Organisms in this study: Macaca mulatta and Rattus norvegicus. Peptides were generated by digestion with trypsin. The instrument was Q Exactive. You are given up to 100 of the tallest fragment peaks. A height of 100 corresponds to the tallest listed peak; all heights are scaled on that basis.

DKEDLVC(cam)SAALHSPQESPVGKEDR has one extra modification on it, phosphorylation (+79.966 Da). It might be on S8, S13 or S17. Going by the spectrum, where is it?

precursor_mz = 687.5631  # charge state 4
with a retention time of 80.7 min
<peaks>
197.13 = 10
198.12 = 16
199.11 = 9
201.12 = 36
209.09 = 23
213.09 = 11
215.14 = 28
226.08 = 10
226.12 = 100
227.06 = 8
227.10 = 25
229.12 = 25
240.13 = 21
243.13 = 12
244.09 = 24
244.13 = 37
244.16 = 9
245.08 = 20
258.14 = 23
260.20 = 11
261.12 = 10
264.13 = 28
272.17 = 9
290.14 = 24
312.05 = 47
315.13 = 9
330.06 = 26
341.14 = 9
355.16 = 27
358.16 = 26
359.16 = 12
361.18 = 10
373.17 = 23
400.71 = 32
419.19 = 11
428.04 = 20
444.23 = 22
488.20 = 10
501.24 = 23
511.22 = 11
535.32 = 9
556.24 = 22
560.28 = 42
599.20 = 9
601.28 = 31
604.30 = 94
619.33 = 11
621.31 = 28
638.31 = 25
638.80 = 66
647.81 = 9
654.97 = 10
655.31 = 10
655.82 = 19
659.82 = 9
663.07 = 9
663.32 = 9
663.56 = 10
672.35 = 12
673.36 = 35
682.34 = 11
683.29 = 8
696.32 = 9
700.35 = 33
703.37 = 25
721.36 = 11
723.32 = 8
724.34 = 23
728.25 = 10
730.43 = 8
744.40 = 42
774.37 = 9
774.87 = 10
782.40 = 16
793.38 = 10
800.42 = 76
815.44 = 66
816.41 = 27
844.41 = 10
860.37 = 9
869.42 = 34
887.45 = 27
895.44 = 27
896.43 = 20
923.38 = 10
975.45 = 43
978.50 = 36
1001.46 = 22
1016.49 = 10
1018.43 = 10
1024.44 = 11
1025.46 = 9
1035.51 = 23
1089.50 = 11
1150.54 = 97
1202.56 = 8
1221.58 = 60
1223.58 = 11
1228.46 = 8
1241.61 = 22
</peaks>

With the modification on S13 there is a fit to y8++ at 444.23, y11++ at 621.31 and y8 at 887.45; with it on S17 there is not. A modification at S13 accounts for b9 at 1018.43, b10 at 1089.50 and b11 at 1202.56, whereas one at S8 does not. The site is S13, that is, DKEDLVC(cam)SAALHS(ph)PQESPVGKEDR.

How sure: 0.99
Peak assignments: 290.14 = y2; 419.19 = y3; 604.30 = y5; 703.37 = y6; 800.42 = y7; 400.71 = y7++; 887.45 = y8; 444.23 = y8++; 1016.49 = y9; 1241.61 = y11; 621.31 = y11++; 1024.44 = y18++; 683.29 = y18+++; 244.13 = b2; 373.17 = b3; 488.20 = b4; 601.28 = b5; 700.35 = b6; 860.37 = b7; 1018.43 = b9; 1089.50 = b10; 1202.56 = b11; 782.40 = y7-H2O; 1223.58 = y11-H2O; 655.82 = y12-H3PO4++; 724.34 = y13-H3PO4++; 816.41 = y15-H3PO4++; 895.44 = y17-H3PO4++; 975.45 = y18-H3PO4++; 226.12 = b2-H2O; 227.10 = b2-NH3; 355.16 = b3-H2O; 682.34 = b6-H2O; 672.35 = a6; 663.07 = precursor-H3PO4++++; 358.16 = int(EDL); 638.31 = int(PQESPV); 663.32 = precursor-H3PO4++++ iso1; 663.56 = precursor-H3PO4++++ iso2